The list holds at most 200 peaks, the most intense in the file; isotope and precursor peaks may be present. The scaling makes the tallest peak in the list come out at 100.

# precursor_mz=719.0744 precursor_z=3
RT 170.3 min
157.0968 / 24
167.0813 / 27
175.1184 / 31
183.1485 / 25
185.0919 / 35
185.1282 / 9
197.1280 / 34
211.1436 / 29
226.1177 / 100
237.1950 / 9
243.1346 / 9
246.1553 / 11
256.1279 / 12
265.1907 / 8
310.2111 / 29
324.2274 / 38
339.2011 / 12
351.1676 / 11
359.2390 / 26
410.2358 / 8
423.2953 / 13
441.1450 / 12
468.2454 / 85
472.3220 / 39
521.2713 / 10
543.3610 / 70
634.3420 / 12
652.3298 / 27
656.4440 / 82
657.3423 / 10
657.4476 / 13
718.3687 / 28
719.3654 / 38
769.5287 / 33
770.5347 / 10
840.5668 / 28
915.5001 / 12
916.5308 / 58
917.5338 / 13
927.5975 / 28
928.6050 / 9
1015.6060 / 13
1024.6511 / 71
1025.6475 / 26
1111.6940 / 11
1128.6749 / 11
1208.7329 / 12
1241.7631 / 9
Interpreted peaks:
ion	m/z
y1	175.1184
y2	246.1553
y3	359.2390
y4	472.3220
y5	543.3610
y6	656.4440
y7	769.5287
y8	840.5668
y9	927.5975
y10	1024.6511
y12	1208.7329
b5	521.2713
internal PSA	256.1279
internal LPQ	339.2011
internal PQLE	468.2454
internal PQLEPS	652.3298
y6 13C	657.4476
y7 13C	770.5347
y9 13C	928.6050
y10 13C	1025.6475
Matches:
  (pyro)-QALPQLEPSPSPSALLALLAR, 0.99
Modified residues: cyclisation to pyroglutamate on the N-terminus
Molecular formula: C98H163N25O29
Calculated monoisotopic mass: 2154.2049 Da
Precursor mass error: -1.6 ppm
Share of listed intensity explained: 50%
Bond coverage: 12 of 20
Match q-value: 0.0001
Taxon: Mus musculus
Observed mass: 2154.201 Da

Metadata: Species of origin: Mus musculus. Conditions of this sample: material: whole brain lysate immunoprecipitate; treatment: anti-Gαo IP, GTPγS; dose: 100 µM nucleotide; extract: gel plug in-gel tryptic digest. Digestion enzyme: trypsin. The instrument was Q Exactive Plus.